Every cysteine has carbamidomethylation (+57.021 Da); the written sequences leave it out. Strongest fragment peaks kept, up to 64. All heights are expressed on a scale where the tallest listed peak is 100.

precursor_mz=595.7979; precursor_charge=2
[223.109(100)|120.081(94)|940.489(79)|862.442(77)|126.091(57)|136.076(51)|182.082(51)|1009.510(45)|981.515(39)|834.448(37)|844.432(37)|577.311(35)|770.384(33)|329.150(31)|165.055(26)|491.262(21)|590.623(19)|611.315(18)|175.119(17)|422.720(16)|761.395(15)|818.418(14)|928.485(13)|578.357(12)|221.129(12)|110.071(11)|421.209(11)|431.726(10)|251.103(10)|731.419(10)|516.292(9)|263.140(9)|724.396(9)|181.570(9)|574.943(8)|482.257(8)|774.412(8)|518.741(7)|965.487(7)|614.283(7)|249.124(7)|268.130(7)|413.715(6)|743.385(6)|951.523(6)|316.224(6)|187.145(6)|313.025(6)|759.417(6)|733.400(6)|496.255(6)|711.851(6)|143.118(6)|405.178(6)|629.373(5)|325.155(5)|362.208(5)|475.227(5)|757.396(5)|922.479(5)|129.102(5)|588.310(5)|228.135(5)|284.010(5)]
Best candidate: SYK[Acetyl]RPSTFY
Estimated probability: 0.99
Elemental formula: C56H79N13O16
Precursor neutral mass: 1189.581 Da
Cleavage: one end was not made by the enzyme
Residues whose order the peaks leave open: S1-Y2, P5-S6
What each peak is:
ion	m/z
imm. F	120.081
imm. K(ac)-NH3	126.091
imm. Y	136.076
imm. K(ac)	143.118
y_1	182.082
int(TF-CO)	221.129
a_2	223.109
int(TF)	249.124
b_2	251.103
y_2	329.150
b_3	421.209
b_7-H2O++	422.720
b_7++	431.726
b_8-H2O++	496.255
b_4	577.311
y_5	614.283
a_6	733.400
b_6-H2O	743.385
b_6	761.395
y_6	770.384
a_7	834.448
b_7-H2O	844.432
b_7	862.442
y_7-H2O	922.479
y_7	940.489
a_8	981.515
b_8	1009.510

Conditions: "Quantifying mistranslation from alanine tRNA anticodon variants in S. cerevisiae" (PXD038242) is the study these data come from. Sample: Saccharomyces cerevisiae. Sample conditions: material: cells; medium: medium lacking leucine and uracil. Digestion: trypsin. Instrument: Orbitrap Eclipse (fragmentation by HCD).